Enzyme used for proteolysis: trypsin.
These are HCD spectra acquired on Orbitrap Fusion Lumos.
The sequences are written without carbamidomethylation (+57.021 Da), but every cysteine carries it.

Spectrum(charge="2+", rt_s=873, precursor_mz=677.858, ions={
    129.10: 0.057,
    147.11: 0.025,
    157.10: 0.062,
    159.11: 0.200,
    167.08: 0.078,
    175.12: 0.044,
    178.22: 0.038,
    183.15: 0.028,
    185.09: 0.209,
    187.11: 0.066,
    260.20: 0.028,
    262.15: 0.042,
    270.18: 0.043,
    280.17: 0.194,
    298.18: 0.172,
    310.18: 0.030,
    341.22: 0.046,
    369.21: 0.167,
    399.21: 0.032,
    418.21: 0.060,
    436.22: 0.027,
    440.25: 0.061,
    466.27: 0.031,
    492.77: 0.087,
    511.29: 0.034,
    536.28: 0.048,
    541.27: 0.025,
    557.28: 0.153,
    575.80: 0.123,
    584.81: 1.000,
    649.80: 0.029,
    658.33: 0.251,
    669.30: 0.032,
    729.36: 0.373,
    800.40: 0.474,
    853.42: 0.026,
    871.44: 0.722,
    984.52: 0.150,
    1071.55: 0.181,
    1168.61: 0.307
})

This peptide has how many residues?
Length: 14 residues.

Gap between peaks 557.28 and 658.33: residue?
Gap of 101.05 observed, consistent with residue mass 101.05 for threonine (T).

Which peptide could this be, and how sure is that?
{"SVPSIAAATGTHSR": "99%"}

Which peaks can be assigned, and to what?
y12^2 (584.81), y9 (871.44), y8 (800.40), y7 (729.36), y12 (1168.61), y6 (658.33), internal PS (185.09), a2 (159.11), internal PSI-H2O (280.17), y11 (1071.55), internal PSI (298.18), internal PSIA (369.21), y5 (557.28), y10 (984.52), y12-H2O^2 (575.80), y10^2 (492.77), internal PS-H2O (167.08), b2 (187.11), internal PS-CO (157.10), internal PSIAA (440.25), y11^2 (536.28), y1 (175.12), y2 (262.15), internal PSIAAA (511.29), y3 (399.21), b5-H2O (466.27), y9^2 (436.22), y9-H2O (853.42)

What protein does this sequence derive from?
Angiomotin-like protein 1 (AMOTL1, Q8IY63), residues 793 to 806.